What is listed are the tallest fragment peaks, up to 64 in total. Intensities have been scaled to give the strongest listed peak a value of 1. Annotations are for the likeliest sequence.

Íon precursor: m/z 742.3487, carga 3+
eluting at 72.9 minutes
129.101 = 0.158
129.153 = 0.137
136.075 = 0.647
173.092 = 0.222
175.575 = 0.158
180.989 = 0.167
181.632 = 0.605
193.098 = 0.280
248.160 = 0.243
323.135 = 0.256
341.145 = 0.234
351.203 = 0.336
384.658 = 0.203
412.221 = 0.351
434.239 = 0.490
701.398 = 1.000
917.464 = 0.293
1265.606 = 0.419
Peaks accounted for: 701.40 y6, 136.08 imm. Y, 434.24 y3, 1265.61 y11, 351.20 y6^2, 917.46 y8, 248.16 y2, 341.15 b4-18, 173.09 a2, 129.10 y1-18
Proposed peptide: EATGVSDTAQGYQDTPGIWTK
Certainty: fairly high
Lower-ranked matches: none close
PTMs: none
Error: -1.9 ppm
Explained intensity: 65%
Bonds covered: 5 of 20
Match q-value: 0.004

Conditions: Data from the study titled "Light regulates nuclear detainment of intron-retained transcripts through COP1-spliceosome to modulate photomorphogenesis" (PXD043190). The origin of the sample is Arabidopsis thaliana. Sample conditions: genotype: DCS1 overexpression (YFP tag); treatment: immunoprecipitation bait DCS1 (YFP tag). Peptides were generated by digestion with trypsin. Mass spectrometer Orbitrap Fusion, fragmentation HCD.